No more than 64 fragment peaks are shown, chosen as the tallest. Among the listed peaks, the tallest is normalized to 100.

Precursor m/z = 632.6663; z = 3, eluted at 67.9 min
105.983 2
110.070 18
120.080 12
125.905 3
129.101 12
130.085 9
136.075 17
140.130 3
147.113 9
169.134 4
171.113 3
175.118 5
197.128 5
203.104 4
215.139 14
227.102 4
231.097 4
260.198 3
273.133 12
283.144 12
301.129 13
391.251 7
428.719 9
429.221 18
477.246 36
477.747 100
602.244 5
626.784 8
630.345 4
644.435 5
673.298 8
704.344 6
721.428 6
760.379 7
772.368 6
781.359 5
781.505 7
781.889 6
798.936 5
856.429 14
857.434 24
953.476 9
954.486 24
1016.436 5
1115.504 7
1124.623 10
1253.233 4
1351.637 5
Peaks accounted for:
y1 +K: 147.113
y6: 644.435
y7 +H: 781.505
y7^2: 391.251
y10 +DEV: 1124.623
b2 +HY: 301.129
b6: 673.298
b7 +V: 772.368
b9 +DE: 1016.436
b10 +V: 1115.504
b11^2 +H: 626.784
y1-H2O: 129.101
y1-NH3: 130.085
a2: 273.133
imm(H): 110.070
imm(Y): 136.075
Best hit: HYTEAAVDEVHLLTAVK [0.90]
PTMs: none; Elemental formula: C85H134N22O27; Theoretical neutral mass: 1894.9789 Da; Precursor error: -1.0 ppm; Protein: non-specific serine/threonine protein kinase (TGME49_253440, S8FAN7); Taxon: Toxoplasma gondii

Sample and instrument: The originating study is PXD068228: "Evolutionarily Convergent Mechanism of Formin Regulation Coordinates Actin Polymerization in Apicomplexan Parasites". Source species: Toxoplasma gondii ME49. The sample: strain: ME49; extract: in-gel tryptic digest. Proteolysis: trypsin. The mass spectrometer used for acquisition was Orbitrap Eclipse.